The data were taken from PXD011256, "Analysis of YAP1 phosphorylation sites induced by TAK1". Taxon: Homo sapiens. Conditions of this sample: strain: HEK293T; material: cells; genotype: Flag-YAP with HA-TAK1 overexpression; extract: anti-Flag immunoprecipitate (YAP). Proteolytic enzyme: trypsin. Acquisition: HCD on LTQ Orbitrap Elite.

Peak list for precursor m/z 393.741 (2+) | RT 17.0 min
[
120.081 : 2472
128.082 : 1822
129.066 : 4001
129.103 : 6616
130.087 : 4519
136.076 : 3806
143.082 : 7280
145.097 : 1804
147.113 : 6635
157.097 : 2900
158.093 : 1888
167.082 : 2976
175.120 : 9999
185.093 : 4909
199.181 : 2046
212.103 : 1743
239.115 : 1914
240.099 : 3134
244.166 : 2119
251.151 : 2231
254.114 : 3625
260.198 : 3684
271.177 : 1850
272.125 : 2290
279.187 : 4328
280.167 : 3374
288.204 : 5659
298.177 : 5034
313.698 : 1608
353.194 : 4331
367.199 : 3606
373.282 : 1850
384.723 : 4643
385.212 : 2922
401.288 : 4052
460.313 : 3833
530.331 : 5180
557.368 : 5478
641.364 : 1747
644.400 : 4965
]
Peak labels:
147.113 y1 +K
260.198 y2 +I
373.282 y3 +L
460.313 y4 +S
557.368 y5 +P
279.187 y5^2
644.400 y6 +S
143.082 b2 +AA
129.103 y1-H2O
130.087 y1-NH3
313.698 y6-H2O^2
212.103 b3-H2O
254.114 int. SPS-H2O
272.125 int. SPS
280.167 int. PSL-H2O
298.177 int. PSL
385.212 int. SPSL
Top hit: AASPSLIK (confidence 99%)
Mods: none
Theoretical neutral mass: 785.4647 Da
Bonds covered: 6 of 7
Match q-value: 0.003
From protein: Lamina-associated polypeptide 2, isoform alpha (TMPO, P42166)
Organism: Homo sapiens
Measured neutral mass: 785.467 Da
Specificity: one end was not made by the enzyme